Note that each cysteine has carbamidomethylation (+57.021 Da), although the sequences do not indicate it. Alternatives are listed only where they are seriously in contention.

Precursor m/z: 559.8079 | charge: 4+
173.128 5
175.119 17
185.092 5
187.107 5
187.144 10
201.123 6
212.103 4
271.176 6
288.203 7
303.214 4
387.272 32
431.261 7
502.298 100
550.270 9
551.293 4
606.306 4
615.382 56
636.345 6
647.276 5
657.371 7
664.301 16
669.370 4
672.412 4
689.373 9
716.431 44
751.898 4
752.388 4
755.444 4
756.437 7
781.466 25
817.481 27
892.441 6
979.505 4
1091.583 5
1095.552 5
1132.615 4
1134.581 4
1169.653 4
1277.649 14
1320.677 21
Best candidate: SKGNYNPNKLFGVTTLDVLR
Probability correct: 99%
Modified residues: none
Theoretical neutral mass: 2235.2012 Da
Matched intensity: 71%
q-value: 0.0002
Organism: Candida albicans
Precursor neutral mass: 2235.202 Da
Residues whose order the peaks leave open: S1-N6, P7-G12
What each peak is:
internal-VT-CO 173.13
y1 175.12
internal-VT 201.12
internal-NP 212.10
y2-NH3 271.18
y2 288.20
y3 387.27
y4 502.30
y5 615.38
b6-NH3 647.28
internal-PNKLFG 657.37
b6 664.30
y12-H2O 2+ 672.41
y6 716.43
b14-H2O 2+ 751.90
b14-NH3 2+ 752.39
y7 817.48
b12 1320.68

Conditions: The sample was sourced from Candida albicans. Sample details: strain: T0; genotype: wild type; material: cells; medium: YPD; time: exponential phase (OD 1.0-1.5). The enzyme used for digestion was trypsin. Measured on Q Exactive.